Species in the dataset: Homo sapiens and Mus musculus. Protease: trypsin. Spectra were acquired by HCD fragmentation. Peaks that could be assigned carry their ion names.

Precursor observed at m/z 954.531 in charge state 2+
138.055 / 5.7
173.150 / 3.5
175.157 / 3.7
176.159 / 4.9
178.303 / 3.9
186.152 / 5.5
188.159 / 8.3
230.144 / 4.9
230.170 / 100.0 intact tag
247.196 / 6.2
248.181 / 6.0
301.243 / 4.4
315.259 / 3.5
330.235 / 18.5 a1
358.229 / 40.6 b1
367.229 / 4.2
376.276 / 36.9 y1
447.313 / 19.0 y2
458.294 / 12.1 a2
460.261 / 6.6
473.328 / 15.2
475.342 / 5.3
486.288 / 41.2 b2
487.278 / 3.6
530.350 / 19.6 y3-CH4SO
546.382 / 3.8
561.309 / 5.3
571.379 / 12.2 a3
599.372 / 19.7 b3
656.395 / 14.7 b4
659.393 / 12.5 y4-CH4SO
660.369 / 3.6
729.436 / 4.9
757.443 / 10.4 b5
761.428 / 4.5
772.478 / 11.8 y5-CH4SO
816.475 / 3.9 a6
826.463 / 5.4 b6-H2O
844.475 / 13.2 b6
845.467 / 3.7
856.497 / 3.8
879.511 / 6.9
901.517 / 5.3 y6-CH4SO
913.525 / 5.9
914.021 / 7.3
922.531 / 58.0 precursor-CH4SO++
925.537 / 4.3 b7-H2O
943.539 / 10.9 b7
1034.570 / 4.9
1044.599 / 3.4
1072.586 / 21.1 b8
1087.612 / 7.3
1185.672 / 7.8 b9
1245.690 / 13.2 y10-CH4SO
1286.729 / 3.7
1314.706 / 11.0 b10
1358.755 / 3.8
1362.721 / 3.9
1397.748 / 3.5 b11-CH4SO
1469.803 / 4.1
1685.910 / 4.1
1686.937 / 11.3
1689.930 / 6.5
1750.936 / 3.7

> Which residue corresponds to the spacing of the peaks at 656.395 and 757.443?
Observed difference: 101.048. Matching residue: threonine (T). Residue mass: 101.048.

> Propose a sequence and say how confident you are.
(tmt)-QQLGTSVELEM(ox)AK(tmt)
Chance of being right: 99%
Lower-ranked matches: none found

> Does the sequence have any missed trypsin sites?
No missed cleavages.

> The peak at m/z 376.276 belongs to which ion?
The annotation at m/z 376.276 is y1, which stands for the last residue (K), charge 1+.